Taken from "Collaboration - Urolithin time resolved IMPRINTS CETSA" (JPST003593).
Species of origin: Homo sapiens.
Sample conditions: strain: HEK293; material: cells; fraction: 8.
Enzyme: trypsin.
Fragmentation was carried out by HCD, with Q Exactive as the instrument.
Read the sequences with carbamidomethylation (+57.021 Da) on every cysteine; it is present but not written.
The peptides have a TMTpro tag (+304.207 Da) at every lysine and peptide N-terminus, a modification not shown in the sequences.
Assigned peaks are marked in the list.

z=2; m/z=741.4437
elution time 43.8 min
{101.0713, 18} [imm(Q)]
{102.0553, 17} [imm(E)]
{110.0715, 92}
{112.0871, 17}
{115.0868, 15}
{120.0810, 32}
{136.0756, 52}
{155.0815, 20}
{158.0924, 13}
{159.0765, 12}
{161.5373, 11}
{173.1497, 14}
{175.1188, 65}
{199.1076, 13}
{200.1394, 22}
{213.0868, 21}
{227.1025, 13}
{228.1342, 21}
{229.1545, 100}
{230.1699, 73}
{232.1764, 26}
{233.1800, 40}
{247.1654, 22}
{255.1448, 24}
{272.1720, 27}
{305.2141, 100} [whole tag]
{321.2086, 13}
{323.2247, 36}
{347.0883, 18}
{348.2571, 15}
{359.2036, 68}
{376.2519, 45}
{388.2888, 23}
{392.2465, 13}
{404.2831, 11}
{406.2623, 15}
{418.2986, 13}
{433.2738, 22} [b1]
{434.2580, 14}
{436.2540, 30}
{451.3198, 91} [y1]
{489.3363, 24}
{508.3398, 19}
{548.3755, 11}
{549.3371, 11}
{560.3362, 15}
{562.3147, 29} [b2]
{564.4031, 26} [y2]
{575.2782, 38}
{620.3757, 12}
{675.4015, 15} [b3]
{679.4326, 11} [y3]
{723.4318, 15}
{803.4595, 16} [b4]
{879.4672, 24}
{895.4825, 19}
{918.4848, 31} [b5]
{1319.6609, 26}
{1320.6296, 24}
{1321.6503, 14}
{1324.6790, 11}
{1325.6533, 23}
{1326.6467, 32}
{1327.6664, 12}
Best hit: QELQDLK
Estimated confidence: probable
Formula: C53[13C]14H114N12[15N]4O20
Theoretical neutral mass: 1480.8746 Da
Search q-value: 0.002
Neutral mass: 1480.873 Da